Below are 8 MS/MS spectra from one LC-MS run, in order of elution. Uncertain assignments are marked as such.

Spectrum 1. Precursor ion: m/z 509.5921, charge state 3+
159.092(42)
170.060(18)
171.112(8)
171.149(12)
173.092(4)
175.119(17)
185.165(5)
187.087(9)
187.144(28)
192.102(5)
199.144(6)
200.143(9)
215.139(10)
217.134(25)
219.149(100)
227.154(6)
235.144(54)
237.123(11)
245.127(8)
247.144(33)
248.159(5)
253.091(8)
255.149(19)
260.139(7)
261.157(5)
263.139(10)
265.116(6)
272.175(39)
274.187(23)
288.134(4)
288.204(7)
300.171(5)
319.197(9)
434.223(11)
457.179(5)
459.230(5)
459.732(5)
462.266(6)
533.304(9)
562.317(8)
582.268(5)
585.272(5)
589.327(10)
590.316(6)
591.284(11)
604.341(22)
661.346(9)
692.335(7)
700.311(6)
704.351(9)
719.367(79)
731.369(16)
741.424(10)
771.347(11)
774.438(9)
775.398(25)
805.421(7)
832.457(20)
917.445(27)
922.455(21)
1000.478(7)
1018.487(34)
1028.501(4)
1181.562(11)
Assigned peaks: 248.159 y2; 319.197 y3; 434.223 y4; 562.317 y5; 917.445 y7; 459.230 y7++; 1018.487 y8; 1181.562 y9; 591.284 y9++; 247.144 b2; 1000.478 y8-H2O; 582.268 y9-H2O++; 219.149 a2; 457.179 int(TW(diox)H); 159.092 W immonium; 459.732 y7++ 13C
Best candidate: FVVYTW(diox)HKDATK
Estimated confidence: 30%

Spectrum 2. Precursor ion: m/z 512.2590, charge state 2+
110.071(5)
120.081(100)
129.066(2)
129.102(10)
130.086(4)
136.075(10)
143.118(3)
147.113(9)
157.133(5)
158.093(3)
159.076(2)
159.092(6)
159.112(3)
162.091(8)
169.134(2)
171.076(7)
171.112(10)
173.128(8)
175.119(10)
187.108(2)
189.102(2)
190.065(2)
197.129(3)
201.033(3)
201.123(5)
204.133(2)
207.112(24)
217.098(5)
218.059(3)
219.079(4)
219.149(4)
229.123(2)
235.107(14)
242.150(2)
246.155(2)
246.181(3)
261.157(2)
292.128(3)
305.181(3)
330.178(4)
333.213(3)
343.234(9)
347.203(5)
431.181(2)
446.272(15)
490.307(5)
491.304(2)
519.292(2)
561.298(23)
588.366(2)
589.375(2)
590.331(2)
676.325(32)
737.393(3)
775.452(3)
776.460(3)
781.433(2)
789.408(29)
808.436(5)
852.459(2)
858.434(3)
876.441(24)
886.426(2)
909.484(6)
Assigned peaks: 175.119 y1; 246.155 y2; 347.203 y3; 446.272 y4; 561.298 y5; 676.325 y6; 789.408 y7; 876.441 y8; 235.107 b2; 158.093 y1-NH3; 858.434 y8-H2O; 217.098 b2-H2O; 330.178 b3-H2O; 207.112 a2; 173.128 int(SL-CO); 201.123 int(SL); 120.081 F immonium
Best candidate: FSLDDVTAR
Estimated confidence: 99%

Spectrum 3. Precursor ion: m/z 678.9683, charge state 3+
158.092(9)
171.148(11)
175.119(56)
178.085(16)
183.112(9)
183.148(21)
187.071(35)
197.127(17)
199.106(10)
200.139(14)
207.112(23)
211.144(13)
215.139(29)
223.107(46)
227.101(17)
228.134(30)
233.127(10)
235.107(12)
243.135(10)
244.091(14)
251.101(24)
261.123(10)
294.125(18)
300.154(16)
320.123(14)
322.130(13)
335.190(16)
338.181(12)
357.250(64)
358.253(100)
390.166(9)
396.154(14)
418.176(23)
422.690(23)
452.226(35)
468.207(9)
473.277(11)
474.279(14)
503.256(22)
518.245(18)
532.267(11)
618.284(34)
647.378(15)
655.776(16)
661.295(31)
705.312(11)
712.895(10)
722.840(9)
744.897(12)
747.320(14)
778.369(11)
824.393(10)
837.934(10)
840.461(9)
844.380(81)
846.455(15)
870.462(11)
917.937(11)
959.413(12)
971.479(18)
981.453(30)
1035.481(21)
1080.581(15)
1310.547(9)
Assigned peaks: 175.119 y1; 503.256 y4; 618.284 y5; 747.320 y6; 844.380 y7; 422.690 y7++; 959.413 y8; 243.135 b2; 158.092 y1-NH3; 468.207 b5-H2O; 215.139 a2; 244.091 int(AN(deam)G); 300.154 int(IAN(deam)); 320.123 int(N(deam)GF)
Best candidate: EIAN(deam)GFSELNDPEDQAER
Estimated confidence: 85%
Alternatives: EIANGFSELN(deam)DPEDQAER, probability 5%

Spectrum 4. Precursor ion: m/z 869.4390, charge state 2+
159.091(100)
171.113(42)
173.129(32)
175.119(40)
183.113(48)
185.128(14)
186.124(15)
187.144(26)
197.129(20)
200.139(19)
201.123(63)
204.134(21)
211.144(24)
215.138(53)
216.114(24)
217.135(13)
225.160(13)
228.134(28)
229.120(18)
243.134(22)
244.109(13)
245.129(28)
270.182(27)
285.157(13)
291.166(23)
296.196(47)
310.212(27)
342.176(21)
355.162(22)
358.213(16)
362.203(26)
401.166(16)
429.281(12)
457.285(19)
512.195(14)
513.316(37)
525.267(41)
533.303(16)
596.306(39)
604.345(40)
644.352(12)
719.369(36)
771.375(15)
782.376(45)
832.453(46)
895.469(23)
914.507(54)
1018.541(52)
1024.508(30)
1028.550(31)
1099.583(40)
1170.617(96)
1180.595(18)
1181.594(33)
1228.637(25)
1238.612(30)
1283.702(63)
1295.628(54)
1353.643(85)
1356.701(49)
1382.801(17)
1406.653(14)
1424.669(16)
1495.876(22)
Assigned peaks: 204.134 y2; 291.166 y3; 362.203 y4; 525.267 y5; 596.306 y6; 782.376 y7; 895.469 y8; 1024.508 y9; 1180.595 y11; 1295.628 y12; 1424.669 y13; 201.123 b2; 186.124 y2-H2O; 1406.653 y13-H2O; 183.113 b2-H2O; 296.196 b3-H2O; 173.129 a2; 401.166 int(EN(deam)GV); 159.091 W immonium
Best candidate: VTLEN(deam)GVEIWAYASGK
Estimated confidence: 90%

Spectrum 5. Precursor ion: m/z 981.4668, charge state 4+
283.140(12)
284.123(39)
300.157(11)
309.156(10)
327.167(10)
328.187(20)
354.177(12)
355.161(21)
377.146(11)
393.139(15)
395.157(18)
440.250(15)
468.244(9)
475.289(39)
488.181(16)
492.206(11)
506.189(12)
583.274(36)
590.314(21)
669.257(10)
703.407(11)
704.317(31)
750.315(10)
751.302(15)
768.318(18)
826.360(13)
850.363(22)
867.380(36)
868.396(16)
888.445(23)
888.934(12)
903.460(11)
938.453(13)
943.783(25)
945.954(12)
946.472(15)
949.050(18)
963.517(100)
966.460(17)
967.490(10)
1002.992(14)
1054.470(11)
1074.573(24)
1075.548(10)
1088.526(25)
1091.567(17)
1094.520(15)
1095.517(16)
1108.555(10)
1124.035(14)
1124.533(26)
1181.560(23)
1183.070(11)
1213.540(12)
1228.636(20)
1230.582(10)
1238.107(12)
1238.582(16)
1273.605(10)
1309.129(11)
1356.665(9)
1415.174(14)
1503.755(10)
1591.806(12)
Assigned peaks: 475.289 y4; 590.314 y5; 703.407 y6; 963.517 y8; 1091.567 y9; 1228.636 y10; 1356.665 y11; 1503.755 y12; 888.445 y15++; 945.954 y16++; 1088.526 y19++; 1124.035 y20++; 1181.560 y21++; 1238.107 y22++; 1273.605 y23++; 1309.129 y24++; 1415.174 y26++; 943.783 y26+++; 328.187 b3; 704.317 b6; 867.380 b7; 966.460 b8; 1094.520 b9; 946.472 y8-NH3; 850.363 b7-NH3; 284.123 int(PN(deam)A); 300.157 int(ALD); 355.161 int(PN(deam)AA); 377.146 int(FND); 393.139 int(NDY); 468.244 int(PN(deam)AAL); 492.206 int(NDYV); 506.189 int(EFND); 583.274 int(PN(deam)AALD); 1095.517 b9 13C; 1124.533 y20++ 13C
Best candidate: VVEFNDYVQPN(deam)AALDAGDLDANSFQHQPYLDSQIK
Estimated confidence: 85%

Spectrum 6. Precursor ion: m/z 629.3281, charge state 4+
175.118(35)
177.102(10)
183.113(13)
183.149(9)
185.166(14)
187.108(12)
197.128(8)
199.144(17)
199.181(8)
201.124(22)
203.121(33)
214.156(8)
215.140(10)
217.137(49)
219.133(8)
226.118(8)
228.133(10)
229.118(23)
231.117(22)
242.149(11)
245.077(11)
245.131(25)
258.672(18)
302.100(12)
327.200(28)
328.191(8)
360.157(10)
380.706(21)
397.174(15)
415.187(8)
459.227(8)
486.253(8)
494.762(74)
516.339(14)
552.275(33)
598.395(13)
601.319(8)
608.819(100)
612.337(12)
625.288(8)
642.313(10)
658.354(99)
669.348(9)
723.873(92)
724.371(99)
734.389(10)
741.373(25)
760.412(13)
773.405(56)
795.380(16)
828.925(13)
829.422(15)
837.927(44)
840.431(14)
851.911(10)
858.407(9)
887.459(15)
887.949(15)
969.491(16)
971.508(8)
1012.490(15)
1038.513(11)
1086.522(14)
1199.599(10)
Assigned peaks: 175.118 y1; 516.339 y3; 258.672 y3++; 760.412 y5; 380.706 y5++; 494.762 y7++; 552.275 y8++; 608.819 y9++; 658.354 y10++; 723.873 y11++; 773.405 y12++; 837.927 y13++; 887.459 y14++; 199.144 b2; 327.200 b3; 612.337 b6; 741.373 b7; 969.491 b9; 1199.599 b11; 858.407 y6-NH3; 486.253 y7-NH3++; 1086.522 y8-NH3; 828.925 y13-H2O++; 829.422 y13-NH3++; 201.124 int(EV-CO); 203.121 int(VM-CO); 214.156 int(QL-CO); 228.133 int(VQ); 229.118 int(EV); 231.117 int(VM); 242.149 int(QL); 245.077 int(DE); 302.100 int(GDE); 360.157 int(EVM); 459.227 int(VEVM); 724.371 y11++ 13C
Best candidate: VVQLGDEVEVMVLDIDEDK(cam)RR
Estimated confidence: 70%

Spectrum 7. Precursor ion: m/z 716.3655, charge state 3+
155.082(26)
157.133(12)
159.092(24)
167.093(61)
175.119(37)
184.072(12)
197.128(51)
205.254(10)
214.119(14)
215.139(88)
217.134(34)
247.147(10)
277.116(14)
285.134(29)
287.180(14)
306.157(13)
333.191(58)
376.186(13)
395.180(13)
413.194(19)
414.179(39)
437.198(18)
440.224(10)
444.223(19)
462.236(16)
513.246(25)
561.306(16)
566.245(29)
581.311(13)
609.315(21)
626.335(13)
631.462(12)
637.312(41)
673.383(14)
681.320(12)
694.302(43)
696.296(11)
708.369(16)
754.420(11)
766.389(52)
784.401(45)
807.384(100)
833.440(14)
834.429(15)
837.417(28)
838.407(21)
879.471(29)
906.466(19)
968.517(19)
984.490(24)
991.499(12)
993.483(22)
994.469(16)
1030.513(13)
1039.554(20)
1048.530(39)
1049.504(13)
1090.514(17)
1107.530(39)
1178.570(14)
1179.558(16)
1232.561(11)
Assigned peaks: 175.119 y1; 306.157 y2; 437.198 y3; 566.245 y4; 694.302 y5; 807.384 y6; 906.466 y7; 993.483 y8; 1107.530 y9; 1178.570 y10; 285.134 b2; 414.179 b3; 513.246 b4; 626.335 b5; 784.401 b7; 968.517 b9; 1039.554 b10; 1090.514 y9-NH3; 1232.561 y11-NH3; 991.499 y18-NH3++; 766.389 b7-H2O; 879.471 b8-H2O; 197.128 int(TI-H2O); 215.139 int(TI)
Best candidate: FHEVLGTIAANSVLQEMMR selected as M+1
Estimated confidence: 99%

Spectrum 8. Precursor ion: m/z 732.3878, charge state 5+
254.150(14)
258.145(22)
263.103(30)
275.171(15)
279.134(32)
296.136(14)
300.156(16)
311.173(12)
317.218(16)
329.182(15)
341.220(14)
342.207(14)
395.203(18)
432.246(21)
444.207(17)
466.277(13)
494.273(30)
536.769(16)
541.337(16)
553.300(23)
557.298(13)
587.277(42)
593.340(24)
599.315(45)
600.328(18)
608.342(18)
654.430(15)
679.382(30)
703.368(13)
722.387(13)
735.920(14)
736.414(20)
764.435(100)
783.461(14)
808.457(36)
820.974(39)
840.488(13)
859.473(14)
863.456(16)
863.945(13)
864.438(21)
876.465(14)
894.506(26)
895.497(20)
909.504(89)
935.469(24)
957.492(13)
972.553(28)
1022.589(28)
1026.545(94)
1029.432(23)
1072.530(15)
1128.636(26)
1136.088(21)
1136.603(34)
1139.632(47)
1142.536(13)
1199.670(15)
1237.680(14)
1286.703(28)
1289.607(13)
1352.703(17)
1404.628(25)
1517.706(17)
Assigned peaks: 317.218 y3; 432.246 y4; 864.438 y8; 935.469 y9; 1072.530 y10; 536.769 y10++; 957.492 y18++; 1136.088 y21++; 342.207 b3
Best candidate: IEVVASHVPVGLGEPLFDKLDADIAHAMMGIN(deam)AVK
Estimated confidence: 40%

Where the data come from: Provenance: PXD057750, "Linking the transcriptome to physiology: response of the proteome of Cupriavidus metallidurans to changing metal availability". Taxonomy: Cupriavidus metallidurans CH34. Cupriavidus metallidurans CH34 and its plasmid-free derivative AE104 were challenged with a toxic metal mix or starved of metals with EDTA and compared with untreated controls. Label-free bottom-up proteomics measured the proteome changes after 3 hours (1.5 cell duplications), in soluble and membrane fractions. The sample: medium: Tris-buffered mineral salt medium with sodium gluconate. For digestion, trypsin was used. Measured on Orbitrap Exploris 480 (HCD).